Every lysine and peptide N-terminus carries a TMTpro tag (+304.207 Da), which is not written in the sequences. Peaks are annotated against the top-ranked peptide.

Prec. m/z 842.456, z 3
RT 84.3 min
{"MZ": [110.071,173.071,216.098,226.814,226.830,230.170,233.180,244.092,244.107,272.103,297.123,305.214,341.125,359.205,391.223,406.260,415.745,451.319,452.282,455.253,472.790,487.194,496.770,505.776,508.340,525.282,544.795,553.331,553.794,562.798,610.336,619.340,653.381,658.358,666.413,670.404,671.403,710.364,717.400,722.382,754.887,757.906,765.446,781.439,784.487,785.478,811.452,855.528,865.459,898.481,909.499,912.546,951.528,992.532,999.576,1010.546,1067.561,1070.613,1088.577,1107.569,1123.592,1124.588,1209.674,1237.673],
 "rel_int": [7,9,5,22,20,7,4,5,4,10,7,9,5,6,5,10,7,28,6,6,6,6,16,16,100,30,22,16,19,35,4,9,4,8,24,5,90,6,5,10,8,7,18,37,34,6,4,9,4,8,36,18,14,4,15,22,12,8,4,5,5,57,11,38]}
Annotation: y1 +K (451.32); y3 +N[+0.9840]S (653.38); y5 +AS (811.45); y6 +S (898.48); b4 (765.45); b5 +W (951.53); b6 +H (1088.58); b6²⁺ (544.80); b8²⁺ +VQ (658.36); b9²⁺ +Q (722.38); b10²⁺ +A (757.91); a1 (406.26); immonium H (110.07); cleaved tag (305.21)
Assignment: EALFWHVQQALSASN[+0.9840]SK
Confidence in the match: moderate
Other contenders: none
Measured neutral mass: 2524.346 Da

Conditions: Proteins were proteolysed with trypsin. Instrument = Orbitrap Fusion Lumos.